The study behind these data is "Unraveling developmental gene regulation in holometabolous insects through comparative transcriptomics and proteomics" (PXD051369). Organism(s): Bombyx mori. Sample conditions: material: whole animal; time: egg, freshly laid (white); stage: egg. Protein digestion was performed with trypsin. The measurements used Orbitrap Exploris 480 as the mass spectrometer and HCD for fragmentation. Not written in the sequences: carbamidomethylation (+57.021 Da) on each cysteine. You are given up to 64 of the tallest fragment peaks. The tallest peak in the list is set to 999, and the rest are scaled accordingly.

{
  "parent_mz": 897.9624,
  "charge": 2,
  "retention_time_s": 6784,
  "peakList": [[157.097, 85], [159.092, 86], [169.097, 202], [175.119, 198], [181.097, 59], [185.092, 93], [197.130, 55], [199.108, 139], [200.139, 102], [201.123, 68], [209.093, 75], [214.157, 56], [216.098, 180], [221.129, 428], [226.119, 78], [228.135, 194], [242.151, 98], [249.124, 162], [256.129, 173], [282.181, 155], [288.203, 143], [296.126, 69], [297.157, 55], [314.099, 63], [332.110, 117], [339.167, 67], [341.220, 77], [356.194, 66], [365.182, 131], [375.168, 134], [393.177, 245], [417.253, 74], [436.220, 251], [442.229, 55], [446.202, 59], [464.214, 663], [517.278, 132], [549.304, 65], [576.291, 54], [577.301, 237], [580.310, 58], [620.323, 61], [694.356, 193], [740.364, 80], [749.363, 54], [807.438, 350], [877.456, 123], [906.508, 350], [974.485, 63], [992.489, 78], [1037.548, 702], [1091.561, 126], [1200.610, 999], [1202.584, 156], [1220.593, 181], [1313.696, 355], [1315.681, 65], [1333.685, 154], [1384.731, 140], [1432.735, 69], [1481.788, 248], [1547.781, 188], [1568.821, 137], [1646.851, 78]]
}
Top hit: EPSPALYMVLNYELR
Estimated probability: 99%
Lower-ranked matches: none close
Modifications: none
Share of listed intensity explained: 62%
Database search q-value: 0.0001
Source protein: Methylosome subunit pICln (101742580, A0A8R2AKJ5)
Organism: Bombyx mori
Measured neutral mass: 1793.910 Da
Peak annotations:
internal-PS-CO	157.097
internal-PA	169.097
y(1)	175.119
internal-PS	185.092
a(2)	199.108
internal-LN-CO	200.139
b(2)-H2O	209.093
internal-LN	228.135
internal-SPA	256.129
internal-PAL	282.181
y(2)	288.203
b(3)-H2O	296.126
b(4)-H2O	393.177
b(5)-H2O	464.214
internal-PALYM	576.291
b(6)-H2O	577.301
y(4)	580.310
y(5)	694.356
b(7)-H2O	740.364
y(6)	807.438
y(7)	906.508
y(8)	1037.548
y(9)	1200.610
y(10)	1313.696
y(11)	1384.731
y(12)	1481.788
y(13)	1568.821
Probable second peptide in the scan: TFTNIQINLVDVLEVDKENMTVR (3+), giving b(2) 249.124, y(5) 620.323, y(6) 749.363, y(7) 877.456, y(8) 992.489, y(9) 1091.561, y(10) 1220.593, y(11) 1333.685, y(13) 1547.781, y(14) 1646.851